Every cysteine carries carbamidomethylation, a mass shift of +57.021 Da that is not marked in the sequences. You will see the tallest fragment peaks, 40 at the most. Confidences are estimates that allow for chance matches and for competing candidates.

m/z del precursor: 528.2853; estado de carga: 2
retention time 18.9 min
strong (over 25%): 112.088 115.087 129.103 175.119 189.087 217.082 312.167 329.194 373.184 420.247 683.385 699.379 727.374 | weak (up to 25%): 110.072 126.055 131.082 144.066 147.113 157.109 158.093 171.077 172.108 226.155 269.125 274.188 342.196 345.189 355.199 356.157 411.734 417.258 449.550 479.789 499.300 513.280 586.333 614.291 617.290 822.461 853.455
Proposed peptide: SERPSGIPGR
Estimated confidence: very high
PTMs: none
Chemical formula: C43H74N16O15
Intensity explained: 70%
Bonds covered: 7 of 9
Protein match: Ig-like domain-containing protein (A0A3Q2I2H1)
Protein positions: 51-60
Peptide ends: one end was not made by the enzyme
Order not shown by the fragments: S1-E2, P8-G9
Ion assignments: imm(R-NH3) (112.088); y1-H2O (157.109); y1-NH3 (158.093); y1 (175.119); a2 (189.087); b2 (217.082); y3-NH3 (312.167); y3 (329.194); y7²⁺ (342.196); a3 (345.189); PSGI internal (355.199); b3-NH3 (356.157); b3 (373.184); y8-NH3²⁺ (411.734); y8²⁺ (420.247); y5 (499.300); y6 (586.333); b6 (614.291); y7 (683.385); a7 (699.379); b7 (727.374); y8-NH3 (822.461)

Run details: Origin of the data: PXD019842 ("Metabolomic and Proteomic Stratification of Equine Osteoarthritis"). Origin (species): Equus caballus. Proteins were subjected to digestion with trypsin. Mass spectrometer used: Q Exactive.